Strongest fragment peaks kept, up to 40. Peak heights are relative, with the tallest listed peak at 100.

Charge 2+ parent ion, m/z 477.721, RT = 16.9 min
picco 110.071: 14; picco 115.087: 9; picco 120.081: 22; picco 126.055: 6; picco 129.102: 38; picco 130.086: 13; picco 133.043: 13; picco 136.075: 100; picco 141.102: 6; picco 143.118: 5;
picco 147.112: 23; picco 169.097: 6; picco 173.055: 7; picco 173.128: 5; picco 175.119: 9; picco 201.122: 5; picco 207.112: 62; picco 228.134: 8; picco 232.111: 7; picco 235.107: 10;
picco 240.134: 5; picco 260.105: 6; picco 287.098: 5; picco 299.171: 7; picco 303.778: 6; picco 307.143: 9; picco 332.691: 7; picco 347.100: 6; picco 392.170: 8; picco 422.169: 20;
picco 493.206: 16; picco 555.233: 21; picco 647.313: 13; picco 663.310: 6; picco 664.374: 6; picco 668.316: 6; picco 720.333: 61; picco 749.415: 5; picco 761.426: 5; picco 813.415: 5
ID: AYGGLAC[Carbamidomethyl]DK
Estimated confidence: 99%
Also possible: nothing close
Mods: carbamidomethylation on C7
Intensity explained: 65%
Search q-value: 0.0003
From protein: Uncharacterized protein LOC116298900 (LOC116298900, A0A6P8I7V3)
Observed mass: 953.427 Da
Explained peaks:
picco 110.071: 14 "unknown"; picco 115.087: 9 "unknown"; picco 120.081: 22 "unknown"; picco 126.055: 6 "unknown"; picco 129.102: 38 "y1-H2O"; picco 130.086: 13 "y1-NH3"; picco 133.043: 13 "immonium C(cam)"; picco 136.075: 100 "immonium Y"; picco 141.102: 6 "unknown"; picco 143.118: 5 "unknown";
picco 147.112: 23 "y1"; picco 169.097: 6 "unknown"; picco 173.055: 7 "unknown"; picco 173.128: 5 "unknown"; picco 175.119: 9 "unknown"; picco 201.122: 5 "unknown"; picco 207.112: 62 "a2"; picco 228.134: 8 "internal GGL"; picco 232.111: 7 "unknown"; picco 235.107: 10 "b2";
picco 240.134: 5 "unknown"; picco 260.105: 6 "unknown"; picco 287.098: 5 "unknown"; picco 299.171: 7 "internal GGLA"; picco 303.778: 6 "unknown"; picco 307.143: 9 "unknown"; picco 332.691: 7 "unknown"; picco 347.100: 6 "internal AC[Carbamidomethyl]D"; picco 392.170: 8 "unknown"; picco 422.169: 20 "y3";
picco 493.206: 16 "y4"; picco 555.233: 21 "unknown"; picco 647.313: 13 "unknown"; picco 663.310: 6 "y6"; picco 664.374: 6 "unknown"; picco 668.316: 6 "unknown"; picco 720.333: 61 "y7"; picco 749.415: 5 "unknown"; picco 761.426: 5 "unknown"; picco 813.415: 5 "unknown"

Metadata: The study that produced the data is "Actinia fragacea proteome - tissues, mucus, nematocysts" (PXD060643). The sample was prepared from Actinia fragacea. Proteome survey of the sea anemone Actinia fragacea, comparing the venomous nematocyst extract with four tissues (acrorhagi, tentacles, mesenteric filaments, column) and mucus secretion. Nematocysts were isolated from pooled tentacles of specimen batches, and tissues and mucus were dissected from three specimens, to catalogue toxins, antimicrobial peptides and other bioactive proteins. Conditions of this sample: extract: SDT buffer protein extract, trypsin digest. Proteins were proteolysed with trypsin. Fragment spectra were generated by HCD and measured on Q Exactive HF.